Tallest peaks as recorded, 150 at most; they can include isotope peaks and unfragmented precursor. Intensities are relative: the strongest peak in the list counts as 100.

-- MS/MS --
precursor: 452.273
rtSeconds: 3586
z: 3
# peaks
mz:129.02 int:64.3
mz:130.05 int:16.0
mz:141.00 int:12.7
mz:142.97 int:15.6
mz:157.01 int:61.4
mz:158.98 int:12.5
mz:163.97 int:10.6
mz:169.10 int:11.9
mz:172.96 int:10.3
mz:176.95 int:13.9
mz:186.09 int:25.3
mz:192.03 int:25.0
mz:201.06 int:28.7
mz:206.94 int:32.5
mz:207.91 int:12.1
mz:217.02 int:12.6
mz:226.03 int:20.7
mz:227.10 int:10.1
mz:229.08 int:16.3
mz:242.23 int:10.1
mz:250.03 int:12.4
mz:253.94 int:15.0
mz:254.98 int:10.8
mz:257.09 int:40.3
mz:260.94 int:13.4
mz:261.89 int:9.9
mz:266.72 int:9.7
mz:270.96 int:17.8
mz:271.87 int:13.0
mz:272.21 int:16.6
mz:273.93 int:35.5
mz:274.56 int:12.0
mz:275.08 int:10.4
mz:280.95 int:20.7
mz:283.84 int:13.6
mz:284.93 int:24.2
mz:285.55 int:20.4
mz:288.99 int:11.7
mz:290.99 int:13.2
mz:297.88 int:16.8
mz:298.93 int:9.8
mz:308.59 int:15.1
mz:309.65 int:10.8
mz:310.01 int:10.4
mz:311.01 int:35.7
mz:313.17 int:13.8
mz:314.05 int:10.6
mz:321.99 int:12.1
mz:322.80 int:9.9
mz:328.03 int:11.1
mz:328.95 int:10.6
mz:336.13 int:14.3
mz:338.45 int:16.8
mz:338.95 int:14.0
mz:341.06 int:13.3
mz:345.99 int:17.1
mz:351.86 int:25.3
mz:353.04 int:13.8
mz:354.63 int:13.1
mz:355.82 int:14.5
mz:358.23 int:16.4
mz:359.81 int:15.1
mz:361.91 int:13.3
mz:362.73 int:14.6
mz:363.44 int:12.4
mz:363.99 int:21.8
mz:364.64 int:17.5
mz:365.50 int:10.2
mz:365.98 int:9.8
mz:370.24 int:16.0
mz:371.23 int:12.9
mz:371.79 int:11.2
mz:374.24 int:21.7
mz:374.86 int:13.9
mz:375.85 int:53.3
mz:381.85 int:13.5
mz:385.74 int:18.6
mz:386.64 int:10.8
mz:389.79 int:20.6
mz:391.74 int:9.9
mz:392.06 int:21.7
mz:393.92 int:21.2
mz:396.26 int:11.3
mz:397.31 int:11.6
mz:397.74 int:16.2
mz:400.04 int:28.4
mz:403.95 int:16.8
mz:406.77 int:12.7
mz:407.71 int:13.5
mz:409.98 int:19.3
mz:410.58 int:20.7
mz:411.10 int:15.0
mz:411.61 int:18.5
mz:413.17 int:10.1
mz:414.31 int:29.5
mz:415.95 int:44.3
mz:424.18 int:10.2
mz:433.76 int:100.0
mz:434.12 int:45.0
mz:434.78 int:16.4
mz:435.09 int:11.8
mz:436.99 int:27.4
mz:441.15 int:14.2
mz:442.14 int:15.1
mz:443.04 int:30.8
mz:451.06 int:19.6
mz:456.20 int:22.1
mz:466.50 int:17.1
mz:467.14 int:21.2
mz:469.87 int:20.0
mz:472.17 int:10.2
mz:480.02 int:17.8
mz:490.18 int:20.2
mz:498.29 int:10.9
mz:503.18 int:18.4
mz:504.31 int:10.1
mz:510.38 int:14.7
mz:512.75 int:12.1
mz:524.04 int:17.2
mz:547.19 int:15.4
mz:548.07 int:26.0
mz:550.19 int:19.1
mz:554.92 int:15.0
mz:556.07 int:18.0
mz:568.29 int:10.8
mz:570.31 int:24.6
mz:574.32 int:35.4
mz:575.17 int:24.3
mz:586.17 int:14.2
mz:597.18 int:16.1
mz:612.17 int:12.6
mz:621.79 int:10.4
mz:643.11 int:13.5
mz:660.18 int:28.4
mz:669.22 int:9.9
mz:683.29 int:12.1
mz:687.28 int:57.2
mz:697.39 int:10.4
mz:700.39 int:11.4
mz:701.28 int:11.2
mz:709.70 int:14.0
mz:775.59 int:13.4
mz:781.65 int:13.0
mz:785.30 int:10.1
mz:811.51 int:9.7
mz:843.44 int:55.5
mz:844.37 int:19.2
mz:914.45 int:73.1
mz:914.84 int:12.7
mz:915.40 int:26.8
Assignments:
374.24  y3
503.18  y4
574.32  y5
687.28  y6
843.44  y8
914.45  y9
313.17  b4
441.15  b5
129.02  y1-H2O
157.01  a2
844.37  y8 M+1
Rank 1: IAAGQAGVIAEVKK (confident)
Modified residues: none
Elemental formula: C60H107N17O18
Theoretical neutral mass: 1353.7980 Da
From protein: Indole-3-glycerol phosphate synthase (trpC, Q0K6I0)
Observed mass: 1353.797 Da
Residues whose order the peaks leave open: I1-G4, G7-V8, V12-K14

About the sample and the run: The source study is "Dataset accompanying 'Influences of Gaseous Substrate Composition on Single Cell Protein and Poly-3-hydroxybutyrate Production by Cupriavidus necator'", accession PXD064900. Source species: Cupriavidus necator H16. Cell lysis and trypsin digestion by pressure cycling; nanoLC 240 min on Ultimate 3000 with Orbitrap Fusion Lumos, data-dependent OT-IT acquisition; label-free quantification in Proteome Discoverer. Conditions of this sample: strain: H16 (ATCC 17699); material: cell pellet; medium: defined minimal medium DSM 55 modified. Protease for the digest: trypsin. Data were collected on Orbitrap Fusion Lumos. Fragment tolerance: 0.5 m/z.